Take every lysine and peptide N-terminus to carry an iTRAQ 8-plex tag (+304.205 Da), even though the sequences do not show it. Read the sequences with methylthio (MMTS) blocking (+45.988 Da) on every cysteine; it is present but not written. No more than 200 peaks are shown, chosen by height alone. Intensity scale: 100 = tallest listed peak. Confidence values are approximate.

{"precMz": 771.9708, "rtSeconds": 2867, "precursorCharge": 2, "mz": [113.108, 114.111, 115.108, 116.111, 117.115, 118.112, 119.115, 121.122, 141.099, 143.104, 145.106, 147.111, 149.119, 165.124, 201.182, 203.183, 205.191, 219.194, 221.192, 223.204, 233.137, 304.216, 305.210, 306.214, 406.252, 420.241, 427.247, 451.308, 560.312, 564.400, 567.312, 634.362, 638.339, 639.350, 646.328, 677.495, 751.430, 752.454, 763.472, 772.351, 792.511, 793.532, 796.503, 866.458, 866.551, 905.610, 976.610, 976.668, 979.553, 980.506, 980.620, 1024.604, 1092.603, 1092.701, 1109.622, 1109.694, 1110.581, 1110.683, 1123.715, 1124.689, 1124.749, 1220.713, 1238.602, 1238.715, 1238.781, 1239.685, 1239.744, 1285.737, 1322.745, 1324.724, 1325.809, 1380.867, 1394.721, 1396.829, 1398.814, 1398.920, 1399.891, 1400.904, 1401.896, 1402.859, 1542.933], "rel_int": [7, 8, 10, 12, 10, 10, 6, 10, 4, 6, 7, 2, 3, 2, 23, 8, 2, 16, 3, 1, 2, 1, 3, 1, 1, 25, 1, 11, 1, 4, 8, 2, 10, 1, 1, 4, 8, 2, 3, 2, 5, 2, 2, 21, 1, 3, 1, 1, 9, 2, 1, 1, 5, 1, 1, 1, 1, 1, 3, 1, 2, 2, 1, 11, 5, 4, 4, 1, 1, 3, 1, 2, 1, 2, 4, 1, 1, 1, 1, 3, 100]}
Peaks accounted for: y2 +IK = 564.400 | y3 +I = 677.495 | y4 +D = 792.511 | y5 +I = 905.610 | y7 +FA = 1123.715 | b1 +D = 420.241 | b2 +F = 567.312 | b3 +A = 638.339 | b4 +I = 751.430 | b5 +D = 866.458 | b6 +I = 979.553 | b7 +I = 1092.603 | prec-NH3(2+) = 763.472 | prec = 1542.933 | reporter = 113.108 | reporter = 114.111 | reporter = 115.108 | reporter = 116.111 | reporter = 117.115 | reporter = 118.112 | reporter = 119.115 | reporter = 121.122
Proposed sequence: DFAIDIIK
Confidence in the match: 99%
Competing matches: nothing close
Precursor mass error: -0.5 ppm; Bonds covered: 7 of 7; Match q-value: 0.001; Protein: Inorganic pyrophosphatase (PPA1, Q15181); Residues: 214-221; Taxon: Homo sapiens; Stretches of unproven order: none

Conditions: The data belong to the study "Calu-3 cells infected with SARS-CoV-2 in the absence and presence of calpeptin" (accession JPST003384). Source species: Homo sapiens. Recorded for this sample: strain: Calu-3; material: cells. The proteins underwent trypsin digestion. The instrument used was TripleTOF 5600.